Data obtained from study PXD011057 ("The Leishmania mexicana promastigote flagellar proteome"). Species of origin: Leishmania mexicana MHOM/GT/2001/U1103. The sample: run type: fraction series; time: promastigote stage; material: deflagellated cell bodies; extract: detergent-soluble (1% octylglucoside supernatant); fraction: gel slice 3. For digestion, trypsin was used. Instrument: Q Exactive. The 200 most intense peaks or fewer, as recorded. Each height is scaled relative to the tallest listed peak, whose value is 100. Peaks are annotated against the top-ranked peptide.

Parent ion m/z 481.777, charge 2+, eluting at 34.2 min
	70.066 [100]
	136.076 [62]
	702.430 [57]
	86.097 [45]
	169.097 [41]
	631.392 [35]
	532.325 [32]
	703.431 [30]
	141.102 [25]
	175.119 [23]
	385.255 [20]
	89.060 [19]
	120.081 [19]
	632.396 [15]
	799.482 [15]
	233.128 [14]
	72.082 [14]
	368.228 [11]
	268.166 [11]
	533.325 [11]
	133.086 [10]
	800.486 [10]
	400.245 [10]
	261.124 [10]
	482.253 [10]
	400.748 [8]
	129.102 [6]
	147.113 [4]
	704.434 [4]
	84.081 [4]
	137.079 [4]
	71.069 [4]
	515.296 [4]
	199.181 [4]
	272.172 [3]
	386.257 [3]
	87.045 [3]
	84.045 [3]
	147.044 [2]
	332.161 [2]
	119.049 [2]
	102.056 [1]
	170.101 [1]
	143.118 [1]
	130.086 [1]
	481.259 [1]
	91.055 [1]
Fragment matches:
175.119: y1 +R
385.255: y3 +PL
532.325: y4 +F
631.392: y5 +V
702.430: y6 +A
799.482: y7 +P
400.245: y7++
261.124: b2 +YP
332.161: b3 +A
368.228: y3-NH3
515.296: y4-NH3
233.128: a2
141.102: PA-CO internal
169.097: PA internal
268.166: PAV internal
70.066: imm(P)
72.082: imm(V)
86.097: imm(L/I)
120.081: imm(F)
136.076: imm(Y)
71.069: imm(P) iso1
137.079: imm(Y) iso1
170.101: PA internal iso1
386.257: y3 iso1
400.748: y7++ iso1
533.325: y4 iso1
632.396: y5 iso1
703.431: y6 iso1
704.434: y6 iso2
800.486: y7 iso1
Sequence: YPAVFPLR
Confidence: near certain, 99%
Molecular formula: C48H71N11O10
Monoisotopic mass: 961.5385 Da
Bond coverage: 6 of 7
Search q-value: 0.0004
Source protein: Transmembrane protein (LMXM_31_2800, E9B359)
Location: 967-974
Taxon: Leishmania mexicana
Order not shown by the fragments: P6-L7